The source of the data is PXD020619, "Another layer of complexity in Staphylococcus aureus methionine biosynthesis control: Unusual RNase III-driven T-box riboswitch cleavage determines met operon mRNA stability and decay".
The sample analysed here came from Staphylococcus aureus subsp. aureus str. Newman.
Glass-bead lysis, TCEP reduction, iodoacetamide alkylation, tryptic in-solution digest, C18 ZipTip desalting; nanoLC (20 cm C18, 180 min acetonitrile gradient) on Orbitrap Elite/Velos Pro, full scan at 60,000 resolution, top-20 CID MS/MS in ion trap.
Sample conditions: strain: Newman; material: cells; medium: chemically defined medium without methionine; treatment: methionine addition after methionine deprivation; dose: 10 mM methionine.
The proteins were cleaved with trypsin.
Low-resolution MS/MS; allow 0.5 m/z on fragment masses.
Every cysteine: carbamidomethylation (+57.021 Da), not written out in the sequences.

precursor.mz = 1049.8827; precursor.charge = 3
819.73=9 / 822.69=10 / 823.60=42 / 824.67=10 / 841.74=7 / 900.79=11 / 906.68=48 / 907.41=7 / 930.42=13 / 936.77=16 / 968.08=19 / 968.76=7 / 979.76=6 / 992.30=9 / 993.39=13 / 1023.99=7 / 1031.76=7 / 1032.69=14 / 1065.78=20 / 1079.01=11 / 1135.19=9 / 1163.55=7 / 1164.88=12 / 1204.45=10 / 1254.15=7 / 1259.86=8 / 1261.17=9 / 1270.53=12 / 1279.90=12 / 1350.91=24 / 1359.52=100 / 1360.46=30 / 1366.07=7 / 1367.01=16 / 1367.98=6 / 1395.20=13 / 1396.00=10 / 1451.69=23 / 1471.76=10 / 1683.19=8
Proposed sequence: FVLAPLTHISSNDDGTISDVELPYIEK[+8.0142]R[+10.0083], probability 99%
Mods: a heavy SILAC label on K27 and a heavy SILAC label on R28; Molecular formula: C128[13C]12H221N29[15N]6O46; Error: +0.3 ppm; Matched intensity: 64%; Backbone bonds with an ion: 13 of 27; Species: Staphylococcus aureus
Labelled peaks:
y24++	1359.52
y24+++	906.68
y6	823.60
y26++	1451.69
y8	1065.78
y26+++	968.08
y11	1367.01
y7	936.77
y25+++	930.42
y25++	1395.20
y10	1279.90
y9	1164.88
y19++	1079.01
y6 M+1	824.67
y14++	819.73
y20++	1135.19
b22++	1163.55
y22++	1254.15
y11 M+1	1367.98